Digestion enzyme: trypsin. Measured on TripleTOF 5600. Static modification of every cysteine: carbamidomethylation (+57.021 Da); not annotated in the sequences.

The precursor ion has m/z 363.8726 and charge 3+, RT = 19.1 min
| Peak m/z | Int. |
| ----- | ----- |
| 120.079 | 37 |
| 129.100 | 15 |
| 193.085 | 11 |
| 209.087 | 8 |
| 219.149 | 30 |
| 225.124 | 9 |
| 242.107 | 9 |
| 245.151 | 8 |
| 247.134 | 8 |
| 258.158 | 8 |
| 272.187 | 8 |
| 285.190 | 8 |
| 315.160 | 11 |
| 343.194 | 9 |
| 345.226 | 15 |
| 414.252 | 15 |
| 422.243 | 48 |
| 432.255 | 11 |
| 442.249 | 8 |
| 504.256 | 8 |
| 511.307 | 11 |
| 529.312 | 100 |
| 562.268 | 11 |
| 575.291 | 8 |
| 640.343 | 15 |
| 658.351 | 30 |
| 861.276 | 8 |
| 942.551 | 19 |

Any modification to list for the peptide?
No, there is none to report.

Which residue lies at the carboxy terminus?
Arginine, i.e. R.

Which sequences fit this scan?
1) FVGKEPSGLR - 99%

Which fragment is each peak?
imm F 120.079, a2 219.149, y3 345.226, b4-H2O 414.252, y8^2 422.243, b4 432.255, y5-H2O 511.307, y5 529.312, b6-H2O 640.343, b6 658.351, y9 942.551

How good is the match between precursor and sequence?
Taking 363.8732 as the calculated m/z, the error equals -1.7 ppm.

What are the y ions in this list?
y3, y5, y8 and y9.

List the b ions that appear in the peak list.
b4 and b6.